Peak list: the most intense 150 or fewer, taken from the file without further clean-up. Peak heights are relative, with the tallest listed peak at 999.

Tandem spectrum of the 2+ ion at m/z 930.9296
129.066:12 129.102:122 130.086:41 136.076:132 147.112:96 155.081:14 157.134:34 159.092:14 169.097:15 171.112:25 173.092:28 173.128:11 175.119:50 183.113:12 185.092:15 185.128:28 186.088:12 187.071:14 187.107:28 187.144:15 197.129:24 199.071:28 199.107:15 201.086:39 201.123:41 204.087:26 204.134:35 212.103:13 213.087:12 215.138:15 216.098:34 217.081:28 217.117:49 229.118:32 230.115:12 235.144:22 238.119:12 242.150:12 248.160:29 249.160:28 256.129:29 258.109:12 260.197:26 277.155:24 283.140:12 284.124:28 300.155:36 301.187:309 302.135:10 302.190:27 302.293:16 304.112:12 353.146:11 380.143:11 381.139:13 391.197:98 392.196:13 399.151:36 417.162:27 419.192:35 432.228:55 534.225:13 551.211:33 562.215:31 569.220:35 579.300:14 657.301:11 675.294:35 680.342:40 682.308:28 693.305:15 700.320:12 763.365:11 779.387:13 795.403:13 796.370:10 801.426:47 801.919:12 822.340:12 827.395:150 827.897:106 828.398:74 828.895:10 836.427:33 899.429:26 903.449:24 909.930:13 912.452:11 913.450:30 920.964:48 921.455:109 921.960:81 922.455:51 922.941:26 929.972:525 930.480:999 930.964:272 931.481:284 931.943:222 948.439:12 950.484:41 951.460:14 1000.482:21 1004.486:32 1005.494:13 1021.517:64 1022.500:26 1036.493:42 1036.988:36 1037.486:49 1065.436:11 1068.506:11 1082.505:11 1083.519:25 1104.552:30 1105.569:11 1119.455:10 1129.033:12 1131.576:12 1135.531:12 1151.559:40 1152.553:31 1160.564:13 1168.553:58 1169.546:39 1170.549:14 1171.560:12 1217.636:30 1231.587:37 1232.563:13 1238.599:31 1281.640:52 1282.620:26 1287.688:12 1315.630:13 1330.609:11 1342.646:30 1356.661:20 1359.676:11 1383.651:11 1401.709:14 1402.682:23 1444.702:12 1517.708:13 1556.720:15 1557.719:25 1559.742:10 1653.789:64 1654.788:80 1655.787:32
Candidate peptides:
1. EATDYLM[+15.9949]ANGVTFMPGK, probability 99%
Modified residues: oxidation on M7
Formula: C81H125N19O27S2
Calculated monoisotopic mass: 1859.8434 Da
Error: +0.7 ppm
Explained intensity: 23%
Backbone bonds with an ion: 14 of 16
Peak labels: [(147.11, "y(1)"), (204.13, "y(2)"), (301.19, "y(3)"), (432.23, "y(4)"), (579.30, "y(5)"), (680.34, "y(6)"), (836.43, "y(8)"), (950.48, "y(9)"), (1021.52, "y(10)"), (1168.55, "y(11)"), (1281.64, "y(12)"), (1444.70, "y(13)"), (1559.74, "y(14)"), (201.09, "b(2)"), (302.14, "b(3)"), (417.16, "b(4)"), (693.31, "b(6)"), (129.10, "y(1)-H2O"), (130.09, "y(1)-NH3"), (187.11, "y(2)-NH3"), (1004.49, "y(10)-NH3"), (1104.55, "y(11)-CH4SO"), (1217.64, "y(12)-CH4SO"), (284.12, "b(3)-H2O"), (399.15, "b(4)-H2O"), (562.22, "b(5)-H2O"), (675.29, "b(6)-H2O"), (822.34, "b(7)-H2O"), (1065.44, "b(10)-NH3"), (173.09, "a(2)"), (380.14, "internal TDY"), (136.08, "imm(Y)"), (302.19, "y(3) isotope"), (1005.49, "y(10)-NH3 isotope")]

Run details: Proteolysis: trypsin.